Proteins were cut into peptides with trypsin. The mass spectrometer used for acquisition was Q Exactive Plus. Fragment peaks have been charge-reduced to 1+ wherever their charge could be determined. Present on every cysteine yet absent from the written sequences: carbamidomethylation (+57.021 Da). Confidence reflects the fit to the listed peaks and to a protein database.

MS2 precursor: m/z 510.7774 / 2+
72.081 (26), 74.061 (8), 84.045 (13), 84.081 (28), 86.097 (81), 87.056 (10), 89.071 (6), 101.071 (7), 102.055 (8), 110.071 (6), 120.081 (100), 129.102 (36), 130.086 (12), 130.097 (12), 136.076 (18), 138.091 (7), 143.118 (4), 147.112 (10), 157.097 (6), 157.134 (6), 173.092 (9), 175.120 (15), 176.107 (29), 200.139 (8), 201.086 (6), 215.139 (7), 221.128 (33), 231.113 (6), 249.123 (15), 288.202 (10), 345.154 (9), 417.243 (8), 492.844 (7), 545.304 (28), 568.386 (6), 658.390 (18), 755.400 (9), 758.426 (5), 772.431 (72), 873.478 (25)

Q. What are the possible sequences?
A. FTNLQELR, almost certain

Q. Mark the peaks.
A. 175.120 (y1 +R), 288.202 (y2 +L), 417.243 (y3 +E), 545.304 (y4 +Q), 658.390 (y5 +L), 772.431 (y6 +N), 873.478 (y7 +T), 249.123 (b2 +FT), 755.400 (y6-NH3), 231.113 (b2-H2O), 345.154 (b3-H2O), 221.128 (a2), 74.061 (immonium T), 84.045 (immonium E-H2O), 86.097 (immonium L/I), 87.056 (immonium N), 101.071 (immonium Q), 102.055 (immonium E), 120.081 (immonium F)

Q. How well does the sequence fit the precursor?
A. Using the theoretical m/z of 510.7773, one obtains an error of +0.2 ppm.

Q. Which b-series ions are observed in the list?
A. b2.